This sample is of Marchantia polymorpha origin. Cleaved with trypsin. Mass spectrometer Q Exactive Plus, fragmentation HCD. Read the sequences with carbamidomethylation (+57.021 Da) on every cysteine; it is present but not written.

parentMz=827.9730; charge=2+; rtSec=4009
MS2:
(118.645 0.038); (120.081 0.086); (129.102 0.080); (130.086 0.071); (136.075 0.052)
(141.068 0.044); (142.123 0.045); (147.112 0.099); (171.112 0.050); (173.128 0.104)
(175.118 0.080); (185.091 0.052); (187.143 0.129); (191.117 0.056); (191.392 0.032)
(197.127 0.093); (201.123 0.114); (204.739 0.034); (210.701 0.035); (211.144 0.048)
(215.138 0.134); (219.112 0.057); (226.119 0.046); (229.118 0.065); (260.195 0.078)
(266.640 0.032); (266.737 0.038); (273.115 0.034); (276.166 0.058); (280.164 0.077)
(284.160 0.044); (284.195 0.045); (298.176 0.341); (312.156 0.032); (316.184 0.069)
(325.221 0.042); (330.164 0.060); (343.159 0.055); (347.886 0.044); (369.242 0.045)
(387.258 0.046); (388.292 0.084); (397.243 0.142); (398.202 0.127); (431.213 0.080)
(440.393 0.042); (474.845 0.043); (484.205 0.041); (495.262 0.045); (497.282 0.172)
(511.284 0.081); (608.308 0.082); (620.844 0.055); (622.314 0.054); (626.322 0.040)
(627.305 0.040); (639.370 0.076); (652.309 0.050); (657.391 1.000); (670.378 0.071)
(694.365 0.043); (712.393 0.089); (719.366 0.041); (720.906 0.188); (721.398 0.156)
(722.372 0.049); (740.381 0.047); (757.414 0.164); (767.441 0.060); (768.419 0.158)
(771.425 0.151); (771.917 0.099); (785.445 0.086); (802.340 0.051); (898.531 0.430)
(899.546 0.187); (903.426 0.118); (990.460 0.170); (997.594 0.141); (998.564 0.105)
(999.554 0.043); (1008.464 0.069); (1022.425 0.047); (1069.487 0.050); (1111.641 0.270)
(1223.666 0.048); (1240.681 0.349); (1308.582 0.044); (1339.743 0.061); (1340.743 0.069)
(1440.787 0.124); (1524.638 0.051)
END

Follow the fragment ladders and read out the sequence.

From precursor m/z 827.9730 and charge 2+, the neutral mass comes to 1653.931 Da.

Here is the y series, read from the C-terminus and starting from water plus a proton (19.018):
y1 147.112: +128.094 = K
y2 260.195: +113.083 = L/I
y3 388.292: +128.097 = K
y ion 657.391: +269.099 = residues left unassigned
y ion 785.445: +128.054 = Q
y ion 898.531: +113.086 = L/I
y ion 997.594: +99.063 = V
y ion 1111.641: +114.047 = N
y ion 1240.681: +129.040 = E
y ion 1339.743: +99.062 = V
y ion 1440.787: +101.044 = T
Mass difference, last y ion to MH+: 214.15 = a gap that may be L/I + T (this step gives no order)

b ladder from the N-terminus, baseline proton = 1.007:
b2 215.138: +214.131 = a gap that may be L/I + T (this step gives no order)
b3 316.184: +101.046 = T
b ion 757.414: +441.230 = residues left unassigned

Reading, N- to C-terminus: <gap 214.131>TVENVLQ<gap 269.099>KLK (unresolved stretches are given as masses). Leu and Ile weigh the same, so both are written L.

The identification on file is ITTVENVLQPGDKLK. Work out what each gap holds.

Gap 214.131 -> IT (214.132)
Gap 269.099 -> PGD (269.101)
Peptide mass: 1653.930 Da (calculated).

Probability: 99%
Peak labels: y1-H2O at 129.10; y1-NH3 at 130.09; y1 at 147.11; int(TV-CO) at 173.13; a2 at 187.14; b2-H2O at 197.13; int(TV) at 201.12; b2 at 215.14; int(QP) at 226.12; int(VE) at 229.12; y2 at 260.20; b3-H2O at 298.18; int(TVE-H2O) at 312.16; b3 at 316.18; int(TVE) at 330.16; int(VEN) at 343.16; y3 at 388.29; b4-H2O at 397.24; int(PGDK) at 398.20; int(TTVE) at 431.21; int(PGDKL) at 511.28; y11(2+) at 620.84; y6-H2O at 639.37; y6 at 657.39; y12(2+) at 670.38; y13-NH3(2+) at 712.39; y13(2+) at 720.91; b7-NH3 at 740.38; b7 at 757.41; y7-H2O at 767.44; y7-NH3 at 768.42; y14(2+) at 771.43; y7 at 785.45; y8 at 898.53; y9 at 997.59; y10 at 1111.64; y11-NH3 at 1223.67; y11 at 1240.68; y12 at 1339.74; y12 13C at 1340.74; y13 at 1440.79